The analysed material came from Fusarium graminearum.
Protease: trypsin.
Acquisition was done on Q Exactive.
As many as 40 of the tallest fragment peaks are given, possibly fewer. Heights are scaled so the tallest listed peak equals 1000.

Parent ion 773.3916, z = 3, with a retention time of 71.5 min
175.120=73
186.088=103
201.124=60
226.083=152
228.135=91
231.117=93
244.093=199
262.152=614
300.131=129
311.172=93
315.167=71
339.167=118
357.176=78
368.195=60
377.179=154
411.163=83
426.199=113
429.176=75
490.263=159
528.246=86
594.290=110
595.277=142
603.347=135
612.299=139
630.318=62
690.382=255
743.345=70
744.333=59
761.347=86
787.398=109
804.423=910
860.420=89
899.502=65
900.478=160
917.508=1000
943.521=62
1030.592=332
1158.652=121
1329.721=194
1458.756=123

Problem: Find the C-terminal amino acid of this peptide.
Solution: R, that is, arginine.

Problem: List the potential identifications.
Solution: ENLSSVMVEGGGQIINSLLDSR
Posterior probability: 99%

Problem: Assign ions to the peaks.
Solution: 175.120 [y1], 186.088 [int. GQ], 201.124 [int. LS], 226.083 [b2-H2O], 228.135 [int. NL], 231.117 [int. VM], 244.093 [b2], 262.152 [y2], 300.131 [int. GGGQ], 315.167 [int. NLS], 339.167 [b3-H2O], 357.176 [b3], 377.179 [y3], 426.199 [b4-H2O], 490.263 [y4], 603.347 [y5], 612.299 [b6-H2O], 690.382 [y6], 743.345 [b7-H2O], 744.333 [b7-NH3], 761.347 [b7], 787.398 [y7-NH3], 804.423 [y7], 860.420 [b8], 899.502 [y8-H2O], 900.478 [y8-NH3], 917.508 [y8], 1030.592 [y9], 1158.652 [y10], 1329.721 [y13], 1458.756 [y14]

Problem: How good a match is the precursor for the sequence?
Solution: Theoretical m/z 773.3934; mass error -2.3 ppm.

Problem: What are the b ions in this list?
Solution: b2, b3, b7 and b8.

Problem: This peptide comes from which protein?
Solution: 2,5-diamino-6-ribosylamino-4(3H)-pyrimidinone 5'-phosphate reductase (FUG_LOCUS89377, A0A2H3HA70, Gibberella zeae), residues 182 to 203.